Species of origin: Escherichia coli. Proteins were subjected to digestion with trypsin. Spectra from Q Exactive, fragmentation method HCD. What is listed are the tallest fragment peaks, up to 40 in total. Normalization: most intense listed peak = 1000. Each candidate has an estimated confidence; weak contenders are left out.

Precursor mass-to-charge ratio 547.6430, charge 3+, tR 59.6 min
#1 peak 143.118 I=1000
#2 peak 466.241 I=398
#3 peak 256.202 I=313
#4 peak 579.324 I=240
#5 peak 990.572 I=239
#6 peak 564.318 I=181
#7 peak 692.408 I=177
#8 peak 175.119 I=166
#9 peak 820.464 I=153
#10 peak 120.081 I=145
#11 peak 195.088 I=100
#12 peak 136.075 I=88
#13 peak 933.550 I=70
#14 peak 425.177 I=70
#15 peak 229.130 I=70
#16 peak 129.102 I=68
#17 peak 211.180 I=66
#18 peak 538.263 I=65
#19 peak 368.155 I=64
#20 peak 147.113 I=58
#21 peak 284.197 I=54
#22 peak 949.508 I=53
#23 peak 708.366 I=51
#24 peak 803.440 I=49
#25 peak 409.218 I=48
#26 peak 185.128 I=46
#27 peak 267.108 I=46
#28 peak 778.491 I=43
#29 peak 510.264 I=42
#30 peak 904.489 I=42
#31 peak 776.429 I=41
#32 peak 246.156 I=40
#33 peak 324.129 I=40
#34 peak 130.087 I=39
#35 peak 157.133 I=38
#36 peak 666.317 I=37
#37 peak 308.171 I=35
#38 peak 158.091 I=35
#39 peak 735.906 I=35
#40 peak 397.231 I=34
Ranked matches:
1. (cam)-LLTEHGIQLLGYAR, probability 90%
Chemical formula: C74H121N21O21
Calculated monoisotopic mass: 1639.9046 Da
Precursor error: +1.6 ppm
Bonds covered: 12 of 13
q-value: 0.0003
Protein match: Probable HTH-type transcriptional regulator LrhA (lrhA, Q8VWE6)
Protein positions: 66-79
Order not shown by the fragments: T3-E4
Assignments:
136.075	imm Y
143.118	a1
158.091	y1-NH3
175.119	y1
195.088	HG internal
229.130	y2-NH3
246.156	y2
256.202	a2
267.108	EH internal
284.197	b2
308.171	HGI internal
324.129	EHG internal
368.155	TEH internal
409.218	y3
425.177	TEHG internal
466.241	y4
564.318	y10(2+)
579.324	y5
692.408	y6
708.366	b6
735.906	y13(2+)
803.440	b7-H2O
820.464	y7
933.550	y8
949.508	b8
990.572	y9